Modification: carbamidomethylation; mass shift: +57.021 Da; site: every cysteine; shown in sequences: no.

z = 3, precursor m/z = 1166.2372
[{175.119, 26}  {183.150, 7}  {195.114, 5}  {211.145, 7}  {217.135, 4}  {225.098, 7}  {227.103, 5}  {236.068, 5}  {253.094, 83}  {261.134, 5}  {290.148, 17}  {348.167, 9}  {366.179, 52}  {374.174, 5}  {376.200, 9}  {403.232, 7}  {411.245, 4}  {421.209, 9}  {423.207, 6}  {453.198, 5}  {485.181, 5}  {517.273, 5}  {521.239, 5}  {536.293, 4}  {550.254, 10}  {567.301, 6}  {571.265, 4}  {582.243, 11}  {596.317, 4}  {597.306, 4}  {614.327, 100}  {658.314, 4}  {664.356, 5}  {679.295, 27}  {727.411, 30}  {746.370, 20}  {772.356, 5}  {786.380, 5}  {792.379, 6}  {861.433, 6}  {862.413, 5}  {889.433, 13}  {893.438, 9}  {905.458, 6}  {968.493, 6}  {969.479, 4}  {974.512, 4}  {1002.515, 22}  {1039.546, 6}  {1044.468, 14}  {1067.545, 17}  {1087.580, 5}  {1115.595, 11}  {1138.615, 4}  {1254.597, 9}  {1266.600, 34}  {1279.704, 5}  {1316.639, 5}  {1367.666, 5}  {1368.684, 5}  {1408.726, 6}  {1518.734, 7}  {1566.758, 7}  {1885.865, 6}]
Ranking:
- SAIRDDNPVVVLENELM[Oxidation]YGVPFEFPSEAQSK | probable, 90%
PTMs: oxidation on M17; Formula: C155H238N38O52S; Calculated mass: 3495.6868 Da; From protein: Pyruvate dehydrogenase E1 component subunit beta (PDHB, A0A6J2CAV2); Order not shown by the fragments: S1-D6, P8-V9, V11-L12, N14-V20, P21-E23, P25-K31
Interpreted peaks:
- 746.370: y7
- 893.438: y8
- 1266.600: y11
- 658.314: b6
- 772.356: b7
- 968.493: b9
- 1067.545: b10
- 1279.704: b12
- 1408.726: b13
- 1367.666: b24-NH3^2
- 1039.546: a10

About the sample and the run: The sample analysed here came from Zalophus californianus. The sample: material: cerebrospinal fluid; setting: stranded animals in rehabilitation, collected post-mortem. Protease: trypsin. The experiment used Orbitrap Fusion Lumos as its mass spectrometer.